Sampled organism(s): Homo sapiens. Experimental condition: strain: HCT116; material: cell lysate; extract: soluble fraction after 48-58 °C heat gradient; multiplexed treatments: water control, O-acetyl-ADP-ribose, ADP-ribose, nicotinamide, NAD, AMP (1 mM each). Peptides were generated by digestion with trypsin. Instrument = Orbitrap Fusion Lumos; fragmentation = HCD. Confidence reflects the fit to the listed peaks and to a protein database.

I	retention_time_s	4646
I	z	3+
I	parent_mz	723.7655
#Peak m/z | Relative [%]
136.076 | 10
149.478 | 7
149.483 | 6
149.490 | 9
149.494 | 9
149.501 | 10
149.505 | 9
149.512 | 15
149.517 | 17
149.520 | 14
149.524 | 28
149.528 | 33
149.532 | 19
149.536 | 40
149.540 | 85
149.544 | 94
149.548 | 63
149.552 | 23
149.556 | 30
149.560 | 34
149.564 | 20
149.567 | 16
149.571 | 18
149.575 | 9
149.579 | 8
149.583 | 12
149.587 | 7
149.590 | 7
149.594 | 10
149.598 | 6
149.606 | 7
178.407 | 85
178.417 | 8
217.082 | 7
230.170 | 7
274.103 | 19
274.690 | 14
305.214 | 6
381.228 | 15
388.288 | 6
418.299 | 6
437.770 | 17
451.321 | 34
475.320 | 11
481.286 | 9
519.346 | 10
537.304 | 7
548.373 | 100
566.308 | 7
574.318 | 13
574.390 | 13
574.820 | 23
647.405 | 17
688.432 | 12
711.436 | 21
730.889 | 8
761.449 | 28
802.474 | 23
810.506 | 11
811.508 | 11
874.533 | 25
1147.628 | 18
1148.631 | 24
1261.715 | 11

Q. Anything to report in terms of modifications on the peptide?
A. Yes, list a TMTpro tag on the N-terminus and a TMTpro tag on K14.

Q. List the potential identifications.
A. (+304.21)-TLQNISEGLVVYPK(+304.21) - near certain, 98%

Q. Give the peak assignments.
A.
- imm(Y), 136.076
- internal SEG, 274.103
- y2++, 274.690
- cleaved tag, 305.214
- y1, 451.321
- b2, 519.346
- y2, 548.373
- b3, 647.405
- y3, 711.436
- b4, 761.449
- y4, 810.506
- y4 M+1, 811.508
- b5, 874.533
- b8, 1147.628
- b8 M+1, 1148.631

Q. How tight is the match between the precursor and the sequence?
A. Expected m/z 723.7640; deviation +2.1 ppm.

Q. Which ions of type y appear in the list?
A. y1, y2, y3 and y4.

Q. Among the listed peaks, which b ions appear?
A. b2, b3, b4, b5 and b8.